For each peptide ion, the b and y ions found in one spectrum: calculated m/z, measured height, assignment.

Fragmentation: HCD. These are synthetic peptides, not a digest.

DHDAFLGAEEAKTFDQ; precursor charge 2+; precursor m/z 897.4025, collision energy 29
1647.729; 6 b15
1541.712; 19 y14
1532.702; 4 b14
1426.685; 12 y13
1385.633; 3 b13
1355.648; 21 y12
1284.585; 10 b12
1208.579; 34 y11
1156.491; 28 b11
1095.495; 56 y10
1085.453; 19 b10
1038.474; 10 y9
967.437; 13 y8
956.411; 15 b9
839.889; 10 y15++
838.394; 12 y7
827.368; 26 b8
824.368; 31 b15++
766.854; 10 b14++
756.331; 19 b7
709.352; 21 y6
699.310; 63 b6
693.320; 17 b13++
642.796; 3 b12++
638.314; 29 y5
586.226; 97 b5
510.219; 4 y4
439.157; 93 b4
409.172; 3 y3
368.120; 77 b3
262.103; 13 y2
253.093; 100 b2
147.076; 33 y1

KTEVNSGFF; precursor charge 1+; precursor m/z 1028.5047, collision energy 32
863.426; 73 b8
716.357; 54 b7
659.336; 40 b6
572.304; 44 b5
458.261; 100 b4
359.193; 46 b3
313.155; 31 y2
230.150; 31 b2

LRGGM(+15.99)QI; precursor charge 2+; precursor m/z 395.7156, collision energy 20
677.340; 9 y6
659.329; 100 b6
531.271; 86 b5
521.239; 3 y5
384.235; 6 b4
330.168; 50 b6++
270.192; 15 b2
266.139; 24 b5++
260.160; 13 y2
132.102; 29 y1

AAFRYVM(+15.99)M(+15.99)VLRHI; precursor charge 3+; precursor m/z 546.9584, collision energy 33
1002.454; 7 b8
931.485; 5 y7
855.418; 18 b7
784.450; 66 y6
754.387; 25 b12++
748.897; 45 y11++
708.383; 59 b6
685.857; 26 b11++
675.363; 9 y10++
637.414; 45 y5
609.314; 20 b5
538.346; 100 y4
501.730; 12 b8++
466.246; 6 y7++
446.251; 13 b4
428.213; 37 b7++
425.262; 28 y3
392.729; 4 y6++
354.695; 10 b6++
319.211; 4 y5++
305.161; 3 b5++
290.150; 2 b3
269.677; 4 y4++
269.161; 17 y2
223.629; 2 b4++
213.135; 2 y3++
143.081; 26 b2
132.102; 19 y1

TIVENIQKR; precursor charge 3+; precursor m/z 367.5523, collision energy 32
886.510; 5 y7
787.442; 71 y6
670.377; 2 b6
658.399; 100 y5
544.357; 33 y4
500.301; 2 y8++
443.759; 34 y7++
431.272; 43 y3
394.225; 24 y6++
329.703; 17 y5++
303.214; 41 y2
272.682; 3 y4++
215.139; 15 b2
175.119; 90 y1

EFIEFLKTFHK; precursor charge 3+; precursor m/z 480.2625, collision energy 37
1049.578; 20 y8
920.535; 39 y7
773.467; 70 y6
660.383; 100 y5
581.835; 16 y9++
532.288; 98 y4
525.293; 35 y8++
460.771; 51 y7++
431.240; 29 y3
390.202; 29 b3
387.237; 20 y6++
330.695; 15 y5++
284.172; 72 y2
277.118; 43 b2
147.113; 58 y1

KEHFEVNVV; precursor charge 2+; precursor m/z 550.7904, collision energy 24
983.495; 12 b8
972.479; 1 y8
884.426; 31 b7
843.436; 1 y7
770.383; 10 b6
706.377; 1 y6
671.315; 4 b5
559.309; 1 y5
542.272; 17 b4
492.251; 100 b8++
442.717; 45 b7++
430.266; 1 y4
395.204; 4 b3
385.695; 1 b6++
336.161; 1 b5++
331.198; 2 y3
258.145; 1 b2
217.155; 8 y2
118.086; 4 y1

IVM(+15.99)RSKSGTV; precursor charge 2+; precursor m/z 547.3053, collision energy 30
980.519; 14 y9
976.524; 4 b9
881.451; 48 y8
875.477; 18 b8
818.455; 25 b7
734.416; 11 y7
731.423; 39 b6
603.328; 8 b5
578.314; 11 y6
516.296; 16 b4
490.763; 73 y9++
488.766; 100 b9++
441.229; 31 y8++
438.242; 16 b8++
409.731; 24 b7++
366.215; 5 b6++
363.187; 11 y4
360.195; 9 b3
276.155; 6 y3
219.134; 33 y2
213.160; 61 b2
118.086; 8 y1

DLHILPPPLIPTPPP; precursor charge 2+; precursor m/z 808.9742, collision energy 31
1307.772; 3 b12
1109.672; 7 b10
996.588; 5 b9
689.398; 4 b6
592.345; 20 b5
508.277; 6 y5
479.261; 19 b4
366.177; 13 b3
310.176; 100 y3
213.123; 23 y2
116.071; 5 y1